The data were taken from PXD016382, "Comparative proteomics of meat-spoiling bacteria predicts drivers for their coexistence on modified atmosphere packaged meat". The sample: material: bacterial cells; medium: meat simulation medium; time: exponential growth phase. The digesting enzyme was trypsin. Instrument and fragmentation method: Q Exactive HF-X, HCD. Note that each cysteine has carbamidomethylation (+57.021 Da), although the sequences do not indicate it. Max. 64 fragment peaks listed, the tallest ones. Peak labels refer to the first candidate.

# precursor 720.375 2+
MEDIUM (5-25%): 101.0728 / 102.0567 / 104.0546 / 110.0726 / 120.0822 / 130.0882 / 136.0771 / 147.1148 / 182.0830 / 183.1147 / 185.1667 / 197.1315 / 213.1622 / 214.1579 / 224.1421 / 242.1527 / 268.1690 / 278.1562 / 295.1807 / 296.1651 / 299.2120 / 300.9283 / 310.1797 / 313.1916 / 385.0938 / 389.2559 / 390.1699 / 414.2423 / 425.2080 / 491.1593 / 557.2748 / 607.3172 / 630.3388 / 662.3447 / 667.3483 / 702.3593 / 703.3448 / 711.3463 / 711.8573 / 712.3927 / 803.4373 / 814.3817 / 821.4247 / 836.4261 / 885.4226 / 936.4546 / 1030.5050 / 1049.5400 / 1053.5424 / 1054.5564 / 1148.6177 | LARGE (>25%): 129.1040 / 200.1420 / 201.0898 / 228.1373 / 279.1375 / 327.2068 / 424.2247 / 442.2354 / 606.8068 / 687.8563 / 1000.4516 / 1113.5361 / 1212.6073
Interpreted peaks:
104.0546 M immonium
129.1040 y1-H2O
130.0882 y1-NH3
136.0771 Y immonium
147.1148 y1
185.1667 int(LV-CO)
200.1420 a2
213.1622 int(LV)
228.1373 b2
299.2120 a3
310.1797 b3-NH3
327.2068 b3
389.2559 y3
557.2748 y9++
606.8068 y10++
667.3483 y5
711.8573 parent-NH3++
814.3817 y6
821.4247 y7-CH4SO
885.4226 y7
936.4546 b8
1000.4516 y8
1049.5400 y9-CH4SO
1113.5361 y9
1212.6073 y10
Best candidate: NLVLDAM(+15.99)YDNKK [very high]
PTMs: oxidation on M7
Chemical formula: C62H102N16O21S
Cleavages seen: 9 of 11
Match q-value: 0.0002
From protein: PBP1A family penicillin-binding protein (RAK27_17680, A0AAW9JUG9)
Organism: Carnobacterium maltaromaticum
Neutral mass: 1438.735 Da